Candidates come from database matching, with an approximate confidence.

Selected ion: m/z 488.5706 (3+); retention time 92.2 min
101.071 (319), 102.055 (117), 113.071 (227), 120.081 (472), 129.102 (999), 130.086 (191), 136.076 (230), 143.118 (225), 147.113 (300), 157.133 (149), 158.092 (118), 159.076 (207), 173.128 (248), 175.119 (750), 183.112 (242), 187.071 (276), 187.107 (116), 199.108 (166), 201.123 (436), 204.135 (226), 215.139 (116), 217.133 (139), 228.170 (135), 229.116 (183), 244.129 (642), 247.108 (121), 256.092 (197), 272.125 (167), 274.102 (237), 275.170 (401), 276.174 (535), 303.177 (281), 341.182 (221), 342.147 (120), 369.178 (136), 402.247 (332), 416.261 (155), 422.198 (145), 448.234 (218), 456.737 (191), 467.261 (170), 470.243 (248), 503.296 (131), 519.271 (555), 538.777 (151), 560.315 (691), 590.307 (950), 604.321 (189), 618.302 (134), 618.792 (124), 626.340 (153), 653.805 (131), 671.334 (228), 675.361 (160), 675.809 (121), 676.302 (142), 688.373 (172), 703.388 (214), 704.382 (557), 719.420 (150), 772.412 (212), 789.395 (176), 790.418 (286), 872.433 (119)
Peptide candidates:
  LDDALM[+15.9949]YSHQVR: 99%
Precursor mass error: +1.7 ppm
Bonds covered: 6 of 11
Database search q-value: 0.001
Measured neutral mass: 1462.690 Da
Fragment annotation: 101.071 [imm. Q] | 136.076 [imm. Y] | 158.092 [y1-NH3] | 175.119 [y1] | 201.123 [a2] | 229.116 [b2] | 402.247 [y3] | 618.302 [y10(2+)] | 626.340 [y5] | 675.809 [y11(2+)] | 789.395 [y6] | 872.433 [y7-CH4SO]

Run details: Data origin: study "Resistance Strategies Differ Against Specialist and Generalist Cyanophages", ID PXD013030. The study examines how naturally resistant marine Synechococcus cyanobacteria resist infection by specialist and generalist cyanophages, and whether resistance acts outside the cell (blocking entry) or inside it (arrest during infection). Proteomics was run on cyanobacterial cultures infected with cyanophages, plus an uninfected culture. Recorded for this sample: organism: Synechococcus; treatment: cyanophage infection. Proteolysis was carried out with trypsin. Tandem mass spectra were obtained on Q Exactive by means of HCD fragmentation.